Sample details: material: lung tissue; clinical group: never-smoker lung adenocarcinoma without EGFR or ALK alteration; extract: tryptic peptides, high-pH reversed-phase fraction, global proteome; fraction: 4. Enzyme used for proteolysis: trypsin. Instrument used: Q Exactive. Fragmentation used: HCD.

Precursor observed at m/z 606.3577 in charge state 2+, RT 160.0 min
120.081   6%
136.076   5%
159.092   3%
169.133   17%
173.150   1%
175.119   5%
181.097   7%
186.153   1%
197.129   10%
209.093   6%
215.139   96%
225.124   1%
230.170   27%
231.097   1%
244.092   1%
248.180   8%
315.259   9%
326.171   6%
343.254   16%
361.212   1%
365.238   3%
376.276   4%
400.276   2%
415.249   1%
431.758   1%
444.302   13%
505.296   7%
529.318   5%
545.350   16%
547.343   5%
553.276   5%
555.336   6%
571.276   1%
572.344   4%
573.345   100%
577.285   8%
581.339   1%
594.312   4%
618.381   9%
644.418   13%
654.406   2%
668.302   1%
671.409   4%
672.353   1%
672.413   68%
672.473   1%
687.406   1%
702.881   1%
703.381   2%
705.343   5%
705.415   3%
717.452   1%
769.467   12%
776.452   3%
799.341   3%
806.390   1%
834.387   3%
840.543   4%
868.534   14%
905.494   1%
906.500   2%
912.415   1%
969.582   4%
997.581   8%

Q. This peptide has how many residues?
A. It has 9 residues.

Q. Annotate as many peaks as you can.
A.
m/z 215.14: y2 +PV
m/z 343.25: b1 +(tmt)-L
m/z 444.30: b2 +T
m/z 573.35: b3 +E
m/z 672.41: b4 +V
m/z 769.47: b5 +P
m/z 868.53: b6 +V
m/z 997.58: b7 +E
m/z 197.13: y2-18
m/z 326.17: y3-18
m/z 555.34: b3-18
m/z 654.41: b4-18
m/z 315.26: a1
m/z 545.35: a3
m/z 644.42: a4
m/z 840.54: a6
m/z 969.58: a7
m/z 231.10: internal TE
m/z 230.17: whole tag

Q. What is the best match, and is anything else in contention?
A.
* (tmt)-LTEVPVEPV - very strong, 99%

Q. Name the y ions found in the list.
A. y2.